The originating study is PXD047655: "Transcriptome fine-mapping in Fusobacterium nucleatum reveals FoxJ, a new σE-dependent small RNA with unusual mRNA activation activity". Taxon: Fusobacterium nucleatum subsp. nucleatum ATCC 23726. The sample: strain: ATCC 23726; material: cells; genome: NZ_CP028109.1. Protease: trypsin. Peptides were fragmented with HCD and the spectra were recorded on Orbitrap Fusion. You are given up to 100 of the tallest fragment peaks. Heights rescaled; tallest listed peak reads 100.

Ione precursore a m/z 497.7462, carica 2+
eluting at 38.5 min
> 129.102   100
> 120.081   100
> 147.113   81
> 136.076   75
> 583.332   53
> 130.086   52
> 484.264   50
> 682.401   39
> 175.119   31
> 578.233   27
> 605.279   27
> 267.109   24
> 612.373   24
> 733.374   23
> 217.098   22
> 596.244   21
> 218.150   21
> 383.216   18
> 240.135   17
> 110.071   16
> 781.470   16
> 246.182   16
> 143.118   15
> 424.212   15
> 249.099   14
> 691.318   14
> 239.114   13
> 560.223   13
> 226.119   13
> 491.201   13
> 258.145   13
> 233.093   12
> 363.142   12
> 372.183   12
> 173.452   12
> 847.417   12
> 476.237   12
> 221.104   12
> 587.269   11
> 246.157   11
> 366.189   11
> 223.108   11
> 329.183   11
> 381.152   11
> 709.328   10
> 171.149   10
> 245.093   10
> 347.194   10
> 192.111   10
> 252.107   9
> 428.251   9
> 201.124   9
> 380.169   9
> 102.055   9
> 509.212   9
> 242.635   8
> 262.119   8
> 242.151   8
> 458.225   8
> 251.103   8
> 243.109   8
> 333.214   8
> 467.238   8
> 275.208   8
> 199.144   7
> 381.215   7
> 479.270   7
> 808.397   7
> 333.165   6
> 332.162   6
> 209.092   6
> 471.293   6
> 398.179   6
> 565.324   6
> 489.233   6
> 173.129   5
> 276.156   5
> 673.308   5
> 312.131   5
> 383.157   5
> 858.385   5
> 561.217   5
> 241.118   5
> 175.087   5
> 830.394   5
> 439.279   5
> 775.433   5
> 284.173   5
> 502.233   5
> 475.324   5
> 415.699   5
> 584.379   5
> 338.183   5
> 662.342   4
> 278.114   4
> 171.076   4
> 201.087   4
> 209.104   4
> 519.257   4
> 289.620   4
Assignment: FNKEEAEK
ID confidence: 0.99
Calculated monoisotopic mass: 993.4767 Da
Mass error: +1.1 ppm
Bond coverage: 7 of 7
Protein match: Nucleotide sugar dehydrogenase (wbtE, D5RFH2)
Location: 418-425
Species: Fusobacterium nucleatum
Cleavage: one end was not made by the enzyme
Residues the ladder does not order: none
Marked peaks: 147.113 is y1, 276.156 is y2, 347.194 is y3, 476.237 is y4, 605.279 is y5, 733.374 is y6, 847.417 is y7, 424.212 is y7 2+, 262.119 is b2, 519.257 is b4, 129.102 is y1-H2O, 130.086 is y1-NH3, 258.145 is y2-H2O, 329.183 is y3-H2O, 458.225 is y4-H2O, 587.269 is y5-H2O, 830.394 is y7-NH3, 415.699 is y7-NH3 2+, 245.093 is b2-NH3, 502.233 is b4-NH3, 489.233 is precursor-NH3 2+, 102.055 is Imm-E, 120.081 is Imm-F